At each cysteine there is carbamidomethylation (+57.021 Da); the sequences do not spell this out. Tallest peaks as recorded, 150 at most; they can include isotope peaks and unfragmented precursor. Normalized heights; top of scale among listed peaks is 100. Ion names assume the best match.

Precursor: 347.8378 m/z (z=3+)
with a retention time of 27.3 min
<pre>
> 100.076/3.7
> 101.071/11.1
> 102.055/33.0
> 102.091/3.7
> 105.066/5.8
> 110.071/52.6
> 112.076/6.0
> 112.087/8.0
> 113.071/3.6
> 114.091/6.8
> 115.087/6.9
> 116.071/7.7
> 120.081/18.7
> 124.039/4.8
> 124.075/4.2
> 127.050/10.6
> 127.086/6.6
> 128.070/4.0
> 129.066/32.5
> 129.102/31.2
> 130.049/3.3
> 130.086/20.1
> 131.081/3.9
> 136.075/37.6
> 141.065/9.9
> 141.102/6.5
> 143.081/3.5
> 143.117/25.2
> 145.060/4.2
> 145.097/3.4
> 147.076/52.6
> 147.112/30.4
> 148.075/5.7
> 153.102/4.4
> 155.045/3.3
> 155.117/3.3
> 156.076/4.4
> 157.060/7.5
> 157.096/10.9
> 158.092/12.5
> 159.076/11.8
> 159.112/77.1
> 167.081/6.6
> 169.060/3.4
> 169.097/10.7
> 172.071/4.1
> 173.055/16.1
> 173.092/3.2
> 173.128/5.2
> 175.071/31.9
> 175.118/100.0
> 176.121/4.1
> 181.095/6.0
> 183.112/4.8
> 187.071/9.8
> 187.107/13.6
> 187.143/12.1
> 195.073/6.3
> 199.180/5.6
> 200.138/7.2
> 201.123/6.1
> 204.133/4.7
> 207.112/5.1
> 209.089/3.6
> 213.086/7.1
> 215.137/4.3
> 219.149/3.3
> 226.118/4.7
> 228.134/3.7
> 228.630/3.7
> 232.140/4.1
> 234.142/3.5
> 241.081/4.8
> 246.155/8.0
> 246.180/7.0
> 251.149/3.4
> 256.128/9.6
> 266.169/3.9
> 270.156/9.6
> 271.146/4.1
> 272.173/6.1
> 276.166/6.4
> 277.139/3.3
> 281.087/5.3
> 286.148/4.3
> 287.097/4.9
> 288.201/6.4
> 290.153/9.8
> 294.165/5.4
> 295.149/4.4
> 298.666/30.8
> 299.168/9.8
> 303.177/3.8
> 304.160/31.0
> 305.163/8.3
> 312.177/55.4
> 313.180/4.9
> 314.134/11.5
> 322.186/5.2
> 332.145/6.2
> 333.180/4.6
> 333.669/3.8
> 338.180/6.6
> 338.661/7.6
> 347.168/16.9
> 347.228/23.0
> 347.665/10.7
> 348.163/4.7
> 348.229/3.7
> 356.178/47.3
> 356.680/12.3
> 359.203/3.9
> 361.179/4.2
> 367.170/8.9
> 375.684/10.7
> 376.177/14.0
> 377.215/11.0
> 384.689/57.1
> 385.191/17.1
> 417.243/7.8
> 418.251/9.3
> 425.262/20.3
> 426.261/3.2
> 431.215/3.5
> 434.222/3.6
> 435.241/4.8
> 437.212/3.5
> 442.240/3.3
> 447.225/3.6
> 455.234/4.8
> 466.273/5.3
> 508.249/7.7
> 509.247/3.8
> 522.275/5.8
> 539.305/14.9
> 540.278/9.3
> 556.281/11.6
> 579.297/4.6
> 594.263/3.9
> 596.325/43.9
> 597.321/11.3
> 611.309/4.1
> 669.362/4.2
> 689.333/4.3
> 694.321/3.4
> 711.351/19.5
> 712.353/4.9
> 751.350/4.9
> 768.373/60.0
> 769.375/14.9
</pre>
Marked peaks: imm H at 110.071, imm R-NH3 at 112.087, int VG-CO at 129.102, int GN[Deamidated]-CO at 145.060, a2 at 147.076, b2-H2O at 157.060, int VG at 157.096, y1-NH3 at 158.092, int SV-CO at 159.112, int SV-H2O at 169.097, int GN at 172.071, int GN[Deamidated] at 173.055, b2 at 175.071, y1 at 175.118, y1 iso1 at 176.121, int SV at 187.107, int NL-CO at 200.138, int NL at 228.134, int LH at 251.149, b3-H2O at 256.128, y4^2 at 270.156, int N[Deamidated]GN at 287.097, y5-NH3^2 at 290.153, y2-H2O at 294.165, y2-NH3 at 295.149, y5^2 at 298.666, y5^2 iso1 at 299.168, y2 at 312.177, y2 iso1 at 313.180, y6^2 at 356.178, y6^2 iso1 at 356.680, y7-NH3^2 at 376.177, y7^2 at 384.689, y7^2 iso1 at 385.191, y3 at 425.262, y8^2 at 434.222, y4-NH3 at 522.275, y4 at 539.305, y5-NH3 at 579.297, y5 at 596.325, y6-NH3 at 694.321, y6 at 711.351, y6 iso1 at 712.353, y7-NH3 at 751.350, y7 at 768.373, y7 iso1 at 769.375
Likeliest peptide: SSVGN[Deamidated]GNLHR 0.90
Precursor mass error: -8.0 ppm
Bond coverage: 8 of 9
Precursor neutral mass: 1040.492 Da

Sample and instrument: organism=Homo sapiens. The sample: material: colorectal tissue, microdissected cells (FFPE); clinical group: normal mucosa. Proteins were subjected to digestion with trypsin. Peptides were fragmented with HCD.